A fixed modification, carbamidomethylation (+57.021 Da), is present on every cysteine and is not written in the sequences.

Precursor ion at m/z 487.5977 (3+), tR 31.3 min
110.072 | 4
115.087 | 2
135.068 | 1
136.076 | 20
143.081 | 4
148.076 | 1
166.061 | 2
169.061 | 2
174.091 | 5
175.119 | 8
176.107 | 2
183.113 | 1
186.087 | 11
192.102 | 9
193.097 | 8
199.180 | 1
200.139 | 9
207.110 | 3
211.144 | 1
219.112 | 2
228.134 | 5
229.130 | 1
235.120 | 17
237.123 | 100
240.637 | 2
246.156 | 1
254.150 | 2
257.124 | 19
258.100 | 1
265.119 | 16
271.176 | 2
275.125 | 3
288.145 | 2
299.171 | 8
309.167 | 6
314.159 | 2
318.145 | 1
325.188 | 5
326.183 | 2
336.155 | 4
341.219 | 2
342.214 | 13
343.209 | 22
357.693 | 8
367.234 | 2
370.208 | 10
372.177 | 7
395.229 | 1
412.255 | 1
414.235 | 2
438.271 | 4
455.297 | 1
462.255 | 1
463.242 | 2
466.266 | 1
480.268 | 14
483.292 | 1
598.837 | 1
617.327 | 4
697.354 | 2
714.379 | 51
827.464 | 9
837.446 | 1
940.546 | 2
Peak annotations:
m/z 175.119: y1
m/z 246.156: y2
m/z 343.209: y3
m/z 480.268: y4
m/z 240.637: y4(2+)
m/z 617.327: y5
m/z 309.167: y5(2+)
m/z 714.379: y6
m/z 357.693: y6(2+)
m/z 827.464: y7
m/z 414.235: y7(2+)
m/z 940.546: y8
m/z 598.837: y11(2+)
m/z 265.119: b2
m/z 336.155: b3
m/z 229.130: y2-NH3
m/z 326.183: y3-NH3
m/z 462.255: y4-H2O
m/z 463.242: y4-NH3
m/z 697.354: y6-NH3
m/z 318.145: b3-H2O
m/z 237.123: a2
m/z 115.087: int AA-CO
m/z 143.081: int AA
m/z 186.087: int AN
m/z 200.139: int NI-CO
m/z 211.144: int LP
m/z 228.134: int NI
m/z 235.120: int PH
m/z 257.124: int AAN
m/z 275.125: int HH
m/z 299.171: int ANI
m/z 341.219: int NIL
m/z 370.208: int AANI
m/z 372.177: int PHH
m/z 412.255: int ANIL
m/z 438.271: int NILP
m/z 110.072: H immonium
m/z 136.076: Y immonium
Match: TYAANILPHHPAR
Est. probability: 99%
Mods: none
Molecular formula: C66H101N21O17
Protein match: Acid-sensing ion channel 1 (ASIC1, P78348)
Protein positions: 508-520
Order not shown by the fragments: T1-Y2, A4-N5

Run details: The analysed material came from Homo sapiens. Fragmented using HCD.